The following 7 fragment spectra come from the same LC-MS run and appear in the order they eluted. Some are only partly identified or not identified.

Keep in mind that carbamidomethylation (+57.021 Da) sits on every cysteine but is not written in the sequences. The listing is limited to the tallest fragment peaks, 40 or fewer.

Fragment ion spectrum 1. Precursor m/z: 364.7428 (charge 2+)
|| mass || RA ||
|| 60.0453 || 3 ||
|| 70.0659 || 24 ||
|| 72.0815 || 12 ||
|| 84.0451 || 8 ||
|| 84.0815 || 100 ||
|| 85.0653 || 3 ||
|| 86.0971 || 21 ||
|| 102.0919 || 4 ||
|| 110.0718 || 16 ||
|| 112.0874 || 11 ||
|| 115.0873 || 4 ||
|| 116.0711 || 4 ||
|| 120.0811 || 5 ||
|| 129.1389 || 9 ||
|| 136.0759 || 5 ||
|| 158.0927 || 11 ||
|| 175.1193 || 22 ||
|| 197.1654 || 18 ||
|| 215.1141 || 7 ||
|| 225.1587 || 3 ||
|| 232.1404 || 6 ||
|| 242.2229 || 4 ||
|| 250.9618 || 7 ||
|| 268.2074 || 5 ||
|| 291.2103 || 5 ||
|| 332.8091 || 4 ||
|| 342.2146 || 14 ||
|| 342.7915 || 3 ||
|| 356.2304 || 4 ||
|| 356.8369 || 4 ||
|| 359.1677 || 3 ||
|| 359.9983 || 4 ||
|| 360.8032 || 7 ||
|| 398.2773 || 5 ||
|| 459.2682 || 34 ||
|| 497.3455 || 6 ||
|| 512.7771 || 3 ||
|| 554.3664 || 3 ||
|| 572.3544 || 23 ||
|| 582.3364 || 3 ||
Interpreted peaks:
72.0815  immonium V
84.0815  immonium K-NH3
86.0971  immonium L/I
112.0874  immonium R-NH3
129.1389  a1
158.0927  y1-NH3
175.1193  y1
215.1141  y2-NH3
232.1404  y2
242.2229  a2
356.2304  parent-NH3++
398.2773  b4
459.2682  y5
497.3455  b5
554.3664  b6
572.3544  y6
Possible identities:
1. [Dimethyl]-KIGAVGR 80%
2. K[Dimethyl]IGAVGR 10%
The doubt is over which residue is modified.
Protein's organism: Mus musculus

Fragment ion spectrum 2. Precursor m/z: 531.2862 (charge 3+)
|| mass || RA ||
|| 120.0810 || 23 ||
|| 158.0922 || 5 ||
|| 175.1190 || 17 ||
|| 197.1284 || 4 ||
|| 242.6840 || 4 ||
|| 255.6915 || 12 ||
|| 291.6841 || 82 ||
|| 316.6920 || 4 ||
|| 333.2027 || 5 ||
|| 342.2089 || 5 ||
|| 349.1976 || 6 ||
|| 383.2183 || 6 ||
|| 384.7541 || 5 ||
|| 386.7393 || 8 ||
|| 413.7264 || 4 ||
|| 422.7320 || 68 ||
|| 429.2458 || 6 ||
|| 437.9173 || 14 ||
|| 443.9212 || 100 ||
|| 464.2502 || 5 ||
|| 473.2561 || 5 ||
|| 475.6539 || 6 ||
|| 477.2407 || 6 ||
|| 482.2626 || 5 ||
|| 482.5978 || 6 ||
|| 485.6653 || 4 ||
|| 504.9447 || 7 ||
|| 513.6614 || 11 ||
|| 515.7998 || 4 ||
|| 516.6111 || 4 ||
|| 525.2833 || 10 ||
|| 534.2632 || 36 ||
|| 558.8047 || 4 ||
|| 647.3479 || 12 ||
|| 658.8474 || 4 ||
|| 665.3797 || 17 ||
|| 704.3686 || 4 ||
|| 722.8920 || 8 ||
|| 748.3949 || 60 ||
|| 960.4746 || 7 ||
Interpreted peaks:
120.0810  immonium F
158.0922  y1-NH3
175.1190  y1
316.6920  b5++
413.7264  b7-H2O++
422.7320  b7++
443.9212  y12+++
464.2502  b8-H2O++
473.2561  b8++
477.2407  y4
482.2626  y13+++
482.5978  y13+++ 13C
525.2833  parent-H2O+++
534.2632  y5
558.8047  y10++
647.3479  y6
658.8474  b12++
665.3797  y12++
722.8920  y13++
748.3949  y7
960.4746  y9
Possible identities:
1. FDGK[Dimethyl]K[Dimethyl]PDTLGSNTR 90%
Protein's organism: Mus musculus

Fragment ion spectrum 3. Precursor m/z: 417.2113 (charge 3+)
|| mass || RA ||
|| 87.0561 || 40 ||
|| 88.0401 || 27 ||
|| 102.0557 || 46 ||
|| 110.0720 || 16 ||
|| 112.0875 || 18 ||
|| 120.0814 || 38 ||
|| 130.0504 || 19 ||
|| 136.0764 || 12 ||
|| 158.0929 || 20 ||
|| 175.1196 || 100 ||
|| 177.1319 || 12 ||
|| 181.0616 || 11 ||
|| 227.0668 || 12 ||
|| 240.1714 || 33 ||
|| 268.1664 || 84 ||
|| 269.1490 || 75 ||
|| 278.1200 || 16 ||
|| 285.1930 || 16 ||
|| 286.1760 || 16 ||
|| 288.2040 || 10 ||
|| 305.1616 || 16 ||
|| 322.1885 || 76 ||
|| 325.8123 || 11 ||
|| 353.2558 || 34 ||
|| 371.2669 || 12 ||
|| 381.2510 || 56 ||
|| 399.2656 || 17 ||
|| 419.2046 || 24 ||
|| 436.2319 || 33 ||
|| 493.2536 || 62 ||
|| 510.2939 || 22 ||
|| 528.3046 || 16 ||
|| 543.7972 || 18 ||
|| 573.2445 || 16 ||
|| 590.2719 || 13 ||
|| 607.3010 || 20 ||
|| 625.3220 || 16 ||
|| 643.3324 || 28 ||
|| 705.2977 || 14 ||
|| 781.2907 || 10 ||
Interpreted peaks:
87.0561  immonium N
88.0401  immonium D
102.0557  a1
112.0875  immonium R-NH3
120.0814  immonium F
158.0929  y1-NH3
175.1196  y1
268.1664  b2-H2O
269.1490  b2-NH3
286.1760  b2
305.1616  y2-NH3
322.1885  y2
371.2669  a3
381.2510  b3-H2O
399.2656  b3
419.2046  y3-NH3
436.2319  y3
493.2536  y4
510.2939  b4-H2O
528.3046  b4
590.2719  y5-NH3
607.3010  y5
625.3220  b5-H2O
643.3324  b5
705.2977  y6-NH3
Possible identities:
1. EK[Dimethyl]IEDNGNFR 90%

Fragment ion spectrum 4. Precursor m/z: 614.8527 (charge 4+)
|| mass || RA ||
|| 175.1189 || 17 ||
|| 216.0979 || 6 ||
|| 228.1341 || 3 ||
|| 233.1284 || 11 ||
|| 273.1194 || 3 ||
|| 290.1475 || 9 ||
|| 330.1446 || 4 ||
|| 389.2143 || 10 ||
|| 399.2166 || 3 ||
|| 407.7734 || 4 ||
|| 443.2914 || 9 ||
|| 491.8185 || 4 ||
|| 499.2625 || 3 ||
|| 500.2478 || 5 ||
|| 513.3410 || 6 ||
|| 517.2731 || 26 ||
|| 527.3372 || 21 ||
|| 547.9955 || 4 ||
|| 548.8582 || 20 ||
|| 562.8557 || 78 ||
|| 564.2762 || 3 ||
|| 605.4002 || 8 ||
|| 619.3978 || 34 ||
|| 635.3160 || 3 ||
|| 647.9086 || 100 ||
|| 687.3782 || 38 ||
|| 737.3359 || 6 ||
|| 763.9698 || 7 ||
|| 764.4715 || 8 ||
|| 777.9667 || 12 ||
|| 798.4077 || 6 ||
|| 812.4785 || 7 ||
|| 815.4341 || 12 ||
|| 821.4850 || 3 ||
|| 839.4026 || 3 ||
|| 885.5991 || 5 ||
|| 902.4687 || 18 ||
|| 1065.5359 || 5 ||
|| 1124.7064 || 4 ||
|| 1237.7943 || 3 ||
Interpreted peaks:
175.1189  y1
216.0979  int(SQ)
228.1341  int(VQ)
273.1194  y2-NH3
290.1475  y2
389.2143  y3
399.2166  y7-H2O++
407.7734  b7++
443.2914  b8++
491.8185  b9++
499.2625  y4-H2O
500.2478  y4-NH3
517.2731  y4
527.3372  b10++
547.9955  b16+++
562.8557  b11++
619.3978  b12++
647.9086  b13++
687.3782  y6
777.9667  b15++
798.4077  y7-NH3
812.4785  b16-H2O++
815.4341  y7
821.4850  b16++
902.4687  y8
1065.5359  y9
1124.7064  b11
1237.7943  b12
Possible identities:
1. [Dimethyl]-KVISTTK[Dimethyl]APAAIGPYSQAVQVDR 50%
2. K[Dimethyl]VISTTK[Dimethyl]APAAIGPYSQAVQVDR 35%
3. other 15%
The doubt is over which residue is modified.
Protein's organism: Mus musculus

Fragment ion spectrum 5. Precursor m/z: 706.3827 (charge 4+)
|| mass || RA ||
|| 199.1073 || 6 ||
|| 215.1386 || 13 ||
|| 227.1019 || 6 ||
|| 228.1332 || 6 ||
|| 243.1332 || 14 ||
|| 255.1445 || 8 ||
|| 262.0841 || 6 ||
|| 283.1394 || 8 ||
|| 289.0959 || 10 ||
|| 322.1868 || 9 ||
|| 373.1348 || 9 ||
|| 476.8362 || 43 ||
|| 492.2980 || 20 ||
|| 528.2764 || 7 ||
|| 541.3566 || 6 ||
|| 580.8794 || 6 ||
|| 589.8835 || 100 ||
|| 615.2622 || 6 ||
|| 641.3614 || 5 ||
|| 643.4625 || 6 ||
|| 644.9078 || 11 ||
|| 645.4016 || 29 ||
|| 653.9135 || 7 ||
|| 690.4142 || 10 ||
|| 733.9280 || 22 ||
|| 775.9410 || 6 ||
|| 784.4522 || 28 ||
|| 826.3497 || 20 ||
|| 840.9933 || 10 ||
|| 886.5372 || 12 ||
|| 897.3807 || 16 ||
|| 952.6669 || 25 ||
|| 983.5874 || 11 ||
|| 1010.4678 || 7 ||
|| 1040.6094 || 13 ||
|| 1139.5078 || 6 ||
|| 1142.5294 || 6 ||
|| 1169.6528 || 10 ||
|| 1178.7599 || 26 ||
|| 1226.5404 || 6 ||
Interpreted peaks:
199.1073  int(PE-CO)
215.1386  int(LT)
227.1019  int(PE)
228.1332  int(VQ)
243.1332  int(LE)
262.0841  int(TC)
283.1394  b4-H2O
289.0959  int(CQ)
373.1348  int(EDQ)
476.8362  y8++
528.2764  b6
541.3566  y9++
580.8794  y10-H2O++
589.8835  y10++
641.3614  b7
643.4625  y5
644.9078  y11-H2O++
645.4016  y11-NH3++
653.9135  y11++
733.9280  y12++
775.9410  y13-NH3++
784.4522  y13++
840.9933  y14++
952.6669  y8
1142.5294  b11
1178.7599  y10
Possible identities:
1. GGSVQVLEDQELTCQPEPLVVK[Dimethyl]GK[Dimethyl]R 40%
2. other 60%

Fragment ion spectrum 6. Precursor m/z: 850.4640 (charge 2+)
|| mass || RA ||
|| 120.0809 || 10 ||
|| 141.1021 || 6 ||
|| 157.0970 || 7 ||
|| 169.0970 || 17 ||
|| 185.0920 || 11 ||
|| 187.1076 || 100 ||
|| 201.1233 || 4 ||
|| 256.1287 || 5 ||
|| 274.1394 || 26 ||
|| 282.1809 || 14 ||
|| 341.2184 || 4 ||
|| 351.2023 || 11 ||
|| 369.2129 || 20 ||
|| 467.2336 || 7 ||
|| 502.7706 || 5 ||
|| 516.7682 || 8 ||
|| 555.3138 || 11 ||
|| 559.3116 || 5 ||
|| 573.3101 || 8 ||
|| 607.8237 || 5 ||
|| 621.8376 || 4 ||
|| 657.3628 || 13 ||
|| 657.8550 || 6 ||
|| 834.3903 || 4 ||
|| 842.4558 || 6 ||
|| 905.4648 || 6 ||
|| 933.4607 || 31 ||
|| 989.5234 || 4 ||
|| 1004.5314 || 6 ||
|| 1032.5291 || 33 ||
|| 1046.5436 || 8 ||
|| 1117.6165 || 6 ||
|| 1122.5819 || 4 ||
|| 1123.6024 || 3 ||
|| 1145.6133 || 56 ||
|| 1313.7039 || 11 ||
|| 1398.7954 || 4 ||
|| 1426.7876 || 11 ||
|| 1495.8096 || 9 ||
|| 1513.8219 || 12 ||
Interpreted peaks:
120.0809  immonium F
157.0970  b2
169.0970  y2-H2O
185.0920  int(SP)
187.1076  y2
201.1233  int(LS)
256.1287  y3-H2O
274.1394  y3
282.1809  int(LPA)
369.2129  y4-H2O
467.2336  b9++
516.7682  b10++
555.3138  y6
573.3101  b11++
621.8376  b12++
905.4648  a9
933.4607  b9
1004.5314  a10
1032.5291  b10
1117.6165  a11
1145.6133  b11
1313.7039  b13
1398.7954  a14
1426.7876  b14
1495.8096  b15-H2O
1513.8219  b15
Possible identities:
1. VGFGQCAGK[Dimethyl]VLPALSPA 80%
2. other 20%

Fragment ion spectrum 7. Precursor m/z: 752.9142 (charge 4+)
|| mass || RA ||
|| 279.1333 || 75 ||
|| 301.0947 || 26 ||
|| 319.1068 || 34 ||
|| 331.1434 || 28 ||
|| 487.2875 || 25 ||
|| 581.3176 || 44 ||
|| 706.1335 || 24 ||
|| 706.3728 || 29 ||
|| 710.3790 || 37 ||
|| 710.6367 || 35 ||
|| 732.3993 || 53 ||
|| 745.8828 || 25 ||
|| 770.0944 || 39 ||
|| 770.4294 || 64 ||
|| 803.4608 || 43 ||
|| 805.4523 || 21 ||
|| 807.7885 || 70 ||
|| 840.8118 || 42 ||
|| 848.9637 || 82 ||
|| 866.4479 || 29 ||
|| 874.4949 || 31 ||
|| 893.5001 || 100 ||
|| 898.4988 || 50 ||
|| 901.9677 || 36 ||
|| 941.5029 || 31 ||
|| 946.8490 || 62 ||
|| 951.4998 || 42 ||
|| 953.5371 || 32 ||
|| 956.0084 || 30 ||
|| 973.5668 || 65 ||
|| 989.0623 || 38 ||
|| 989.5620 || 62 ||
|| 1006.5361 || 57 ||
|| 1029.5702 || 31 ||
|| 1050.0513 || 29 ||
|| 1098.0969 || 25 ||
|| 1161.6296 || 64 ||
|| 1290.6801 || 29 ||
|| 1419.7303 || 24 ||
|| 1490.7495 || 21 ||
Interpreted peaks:
301.0947  int(CGT-H2O)
319.1068  int(CGT)
331.1434  b3
487.2875  y8++
581.3176  y10++
732.3993  y20+++
745.8828  y13++
770.0944  y21+++
770.4294  y21+++ 13C
803.4608  y6
807.7885  y22+++
840.8118  y23+++
866.4479  y16++
874.4949  y24+++
893.5001  y25+++
901.9677  y17++
946.8490  y26+++
951.4998  b9
973.5668  y8
1029.5702  y19++
1098.0969  y20++
1161.6296  y10
1290.6801  y11
1490.7495  y13
Possible identities:
1. GLCGTVLIHK[Dimethyl]VAGALAEEGMGLEEITK[Dimethyl]R 85%
2. other 15%
Protein's organism: Mus musculus

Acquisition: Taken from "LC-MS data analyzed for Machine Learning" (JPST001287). The sample was prepared from Mus musculus. Sample conditions: strain: C57BL/6; material: liver; health: healthy adult male; extract: tryptic and Lys-C peptides; mix: light and heavy dimethyl-labelled liver digest 1:1. The sample was digested using trypsin. MS/MS acquired on Q Exactive.